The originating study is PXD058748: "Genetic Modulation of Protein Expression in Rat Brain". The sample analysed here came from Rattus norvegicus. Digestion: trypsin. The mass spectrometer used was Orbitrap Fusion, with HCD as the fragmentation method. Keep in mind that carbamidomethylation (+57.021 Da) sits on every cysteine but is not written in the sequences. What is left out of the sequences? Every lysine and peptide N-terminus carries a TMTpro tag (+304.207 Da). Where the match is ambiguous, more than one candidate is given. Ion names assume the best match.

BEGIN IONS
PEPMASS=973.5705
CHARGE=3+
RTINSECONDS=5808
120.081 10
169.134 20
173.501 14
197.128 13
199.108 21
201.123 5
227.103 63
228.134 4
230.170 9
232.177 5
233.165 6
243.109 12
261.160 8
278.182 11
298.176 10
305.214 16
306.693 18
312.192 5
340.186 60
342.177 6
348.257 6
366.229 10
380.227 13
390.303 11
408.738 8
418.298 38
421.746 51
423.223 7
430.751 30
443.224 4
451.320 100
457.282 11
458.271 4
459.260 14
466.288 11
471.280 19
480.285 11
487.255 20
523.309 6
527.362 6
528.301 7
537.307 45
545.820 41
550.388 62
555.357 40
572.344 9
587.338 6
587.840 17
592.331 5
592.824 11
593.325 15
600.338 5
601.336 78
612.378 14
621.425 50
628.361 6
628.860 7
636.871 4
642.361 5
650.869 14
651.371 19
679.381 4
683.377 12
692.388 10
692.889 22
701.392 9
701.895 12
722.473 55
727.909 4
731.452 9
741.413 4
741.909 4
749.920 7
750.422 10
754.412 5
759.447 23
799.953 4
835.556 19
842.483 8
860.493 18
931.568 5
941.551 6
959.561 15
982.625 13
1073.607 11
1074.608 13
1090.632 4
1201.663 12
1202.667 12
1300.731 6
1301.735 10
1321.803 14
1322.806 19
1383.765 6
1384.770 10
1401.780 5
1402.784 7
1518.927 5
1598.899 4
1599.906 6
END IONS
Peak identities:
ion	m/z
y1	451.320
y2	550.388
y3	621.425
y4	722.473
y5	835.556
y6	982.625
y9	1321.803
b1	418.298
b2	555.357
b2^2+	278.182
b3	612.378
b3^2+	306.693
b4	759.447
b4^2+	380.227
b5	860.493
b5^2+	430.751
b6	959.561
b6^2+	480.285
b7	1073.607
b7^2+	537.307
b8	1201.663
b8^2+	601.336
b9	1300.731
b9^2+	650.869
b10	1401.780
b10^2+	701.392
b11^2+	749.920
b5-18	842.483
b5-18^2+	421.746
b6-18	941.551
b6-18^2+	471.280
b7-18^2+	528.301
b8-18^2+	592.331
b8-17^2+	592.824
b9-17^2+	642.361
b10-18	1383.765
b10-18^2+	692.388
b11-17^2+	741.413
a1	390.303
a2	527.362
a4	731.452
a6	931.568
int(PV-28)	169.134
int(PV)	197.128
int(TP)	199.108
int(TV)	201.123
int(PE)	227.103
int(QV)	228.134
int(LF-28)	233.165
int(NQ)	243.109
int(LF)	261.160
int(VTP)	298.176
int(PEL)	340.186
int(VNQ)	342.177
int(PVPE)	423.223
int(TVNQ)	443.224
int(PELF)	487.255
int(PELFL)	600.338
int(PVPELF)	683.377
Imm-F	120.081
cleaved tag	305.214
b8-17^2+ iso1	593.325
b9^2+ iso1	651.371
b10^2+ iso1	701.895
b11-17^2+ iso1	741.909
b11^2+ iso1	750.422
b7 iso1	1074.608
b8 iso1	1202.667
b9 iso1	1301.735
y9 iso1	1322.806
b10-18 iso1	1384.770
b10 iso1	1402.784
Rank 1: IHGFTVNQVTPVPELFLTAVK - confident, 99%
Elemental formula: C125[13C]14H222N28[15N]4O35 | Calculated monoisotopic mass: 2917.6926 Da | Mass error: -1.0 ppm | Bond coverage: 18 of 20 | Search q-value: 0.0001 | From protein: Presequence protease, mitochondrial (Pitrm1, A0A0G2K6D5) | Protein positions: 45-65 | Species: Rattus norvegicus | Measured neutral mass: 2917.690 Da | Residues whose order the peaks leave open: P13-L15